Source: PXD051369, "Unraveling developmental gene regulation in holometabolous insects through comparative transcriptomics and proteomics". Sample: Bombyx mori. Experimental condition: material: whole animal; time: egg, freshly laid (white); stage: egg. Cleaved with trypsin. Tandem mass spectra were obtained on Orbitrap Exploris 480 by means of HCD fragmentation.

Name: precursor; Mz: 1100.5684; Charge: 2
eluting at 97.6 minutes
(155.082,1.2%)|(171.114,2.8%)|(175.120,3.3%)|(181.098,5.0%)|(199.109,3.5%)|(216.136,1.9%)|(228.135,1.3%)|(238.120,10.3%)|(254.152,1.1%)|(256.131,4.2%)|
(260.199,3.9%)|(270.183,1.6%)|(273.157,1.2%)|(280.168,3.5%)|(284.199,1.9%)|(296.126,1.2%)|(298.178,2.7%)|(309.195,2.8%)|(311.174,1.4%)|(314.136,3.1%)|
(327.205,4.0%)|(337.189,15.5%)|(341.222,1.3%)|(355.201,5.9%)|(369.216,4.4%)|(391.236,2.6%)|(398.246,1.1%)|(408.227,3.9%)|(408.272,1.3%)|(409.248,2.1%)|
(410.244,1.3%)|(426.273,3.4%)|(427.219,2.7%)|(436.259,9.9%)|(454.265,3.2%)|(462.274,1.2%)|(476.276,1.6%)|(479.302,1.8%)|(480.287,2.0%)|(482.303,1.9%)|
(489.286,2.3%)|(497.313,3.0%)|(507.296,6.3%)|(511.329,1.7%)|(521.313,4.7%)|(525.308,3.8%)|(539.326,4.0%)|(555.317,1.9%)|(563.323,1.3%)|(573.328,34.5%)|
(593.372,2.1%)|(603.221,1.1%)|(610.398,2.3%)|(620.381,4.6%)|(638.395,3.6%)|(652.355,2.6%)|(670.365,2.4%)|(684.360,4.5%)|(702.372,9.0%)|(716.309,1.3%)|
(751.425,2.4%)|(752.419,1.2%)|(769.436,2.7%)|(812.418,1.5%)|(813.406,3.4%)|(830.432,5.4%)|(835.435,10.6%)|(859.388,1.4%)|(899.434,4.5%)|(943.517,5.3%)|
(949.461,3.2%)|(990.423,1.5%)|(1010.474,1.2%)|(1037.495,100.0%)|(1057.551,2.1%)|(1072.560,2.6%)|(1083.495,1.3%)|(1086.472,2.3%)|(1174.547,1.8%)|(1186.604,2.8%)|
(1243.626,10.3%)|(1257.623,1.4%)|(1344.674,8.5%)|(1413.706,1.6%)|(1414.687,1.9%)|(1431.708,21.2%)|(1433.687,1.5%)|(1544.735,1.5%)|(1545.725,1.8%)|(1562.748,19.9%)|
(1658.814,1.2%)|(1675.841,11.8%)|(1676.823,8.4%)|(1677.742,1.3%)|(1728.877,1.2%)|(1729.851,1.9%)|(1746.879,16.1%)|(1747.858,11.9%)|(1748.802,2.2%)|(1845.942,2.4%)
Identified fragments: 260.20 (y(2) +LK), 476.28 (y(4) +SE), 573.33 (y(5) +P), 702.37 (y(6) +E), 830.43 (y(7) +Q), 943.52 (y(8) +L), 1072.56 (y(9) +E), 1186.60 (y(10) +N), 1243.63 (y(11) +G), 1344.67 (y(12) +T), 1431.71 (y(13) +S), 1562.75 (y(14) +M), 1675.84 (y(15) +L), 1746.88 (y(16) +A), 1845.94 (y(17) +V), 254.15 (b(3) +VGP), 355.20 (b(4) +T), 454.27 (b(5) +V), 525.31 (b(6) +A), 638.40 (b(7) +L), 769.44 (b(8) +M), 1257.62 (b(13)), 555.32 (y(5)-H2O), 684.36 (y(6)-H2O), 812.42 (y(7)-H2O), 813.41 (y(7)-NH3), 1413.71 (y(13)-H2O), 1414.69 (y(13)-NH3), 1544.74 (y(14)-H2O), 1545.73 (y(14)-NH3), 1658.81 (y(15)-NH3), 1729.85 (y(16)-NH3), 337.19 (b(4)-H2O), 436.26 (b(5)-H2O), 507.30 (b(6)-H2O), 620.38 (b(7)-H2O), 751.43 (b(8)-H2O), 327.21 (a(4)), 426.27 (a(5)), 497.31 (a(6)), 610.40 (a(7)), 155.08 (int(GP)), 171.11 (int(VA)), 181.10 (int(PT-H2O)), 199.11 (int(PT)), 238.12 (int(GPT-H2O)), 256.13 (int(GPT)), 280.17 (int(PTV-H2O)), 284.20 (int(VAL)), 296.13 (int(EPS-H2O)), 298.18 (int(PTV)), 314.14 (int(EPS)), 369.22 (int(PTVA)), 427.22 (int(PSEL)), 482.30 (int(PTVAL))
Suggested sequence: VGPTVALMSTGNELQEPSELK
Estimated confidence: secure
PTMs: none | Molecular formula: C94H158N24O34S | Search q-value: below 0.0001 | Source protein: Gephyrin (BmGphn, A0A2Z6BY24) | Position in protein: 372-392 | Protein's organism: Bombyx mori